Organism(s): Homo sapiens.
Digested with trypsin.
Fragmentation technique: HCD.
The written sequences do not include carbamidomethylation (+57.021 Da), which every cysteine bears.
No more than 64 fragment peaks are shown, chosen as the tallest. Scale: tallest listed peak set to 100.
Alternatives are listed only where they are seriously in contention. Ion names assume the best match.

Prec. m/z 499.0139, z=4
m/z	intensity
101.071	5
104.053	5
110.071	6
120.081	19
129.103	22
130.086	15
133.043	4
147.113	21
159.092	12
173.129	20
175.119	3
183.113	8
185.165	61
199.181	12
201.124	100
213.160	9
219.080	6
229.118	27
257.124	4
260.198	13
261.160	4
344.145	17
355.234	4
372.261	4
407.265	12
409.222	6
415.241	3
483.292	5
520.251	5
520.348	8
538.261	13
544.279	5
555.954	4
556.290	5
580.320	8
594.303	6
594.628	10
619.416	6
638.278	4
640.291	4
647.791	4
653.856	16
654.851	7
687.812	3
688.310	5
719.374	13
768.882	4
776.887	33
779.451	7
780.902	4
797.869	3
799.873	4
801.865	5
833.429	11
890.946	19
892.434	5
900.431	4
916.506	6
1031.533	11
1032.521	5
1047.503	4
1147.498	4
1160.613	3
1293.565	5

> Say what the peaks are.
147.11 [y1 +K]; 260.20 [y2 +L]; 407.27 [y3 +F]; 520.35 [y4 +L]; 619.42 [y5 +V]; 779.45 [y6 +C]; 916.51 [y7 +H]; 1031.53 [y8 +D]; 580.32 [y9++ +K]; 653.86 [y10++ +F]; 719.37 [y11++ +M]; 776.89 [y12++ +D]; 833.43 [y13++ +L]; 555.95 [y13+++]; 890.95 [y14++ +D]; 594.30 [y14+++]; 213.16 [b2 +VI]; 556.29 [b5 +DLD]; 687.81 [b11++]; 129.10 [y1-H2O]; 130.09 [y1-NH3]; 185.17 [a2]; 201.12 [ID-CO internal]; 229.12 [ID internal]; 261.16 [LF internal]; 344.15 [DLD internal]; 104.05 [Imm-M]; 110.07 [Imm-H]; 120.08 [Imm-F]; 133.04 [Imm-C(cam)]; 688.31 [b11++ M+1]

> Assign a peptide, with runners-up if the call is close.
VIDLDMFKDHCVLFLK
ID confidence: 99%

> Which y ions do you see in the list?
y1, y2, y3, y4, y5, y6, y7, y8, y9, y10, y11, y12, y13 and y14.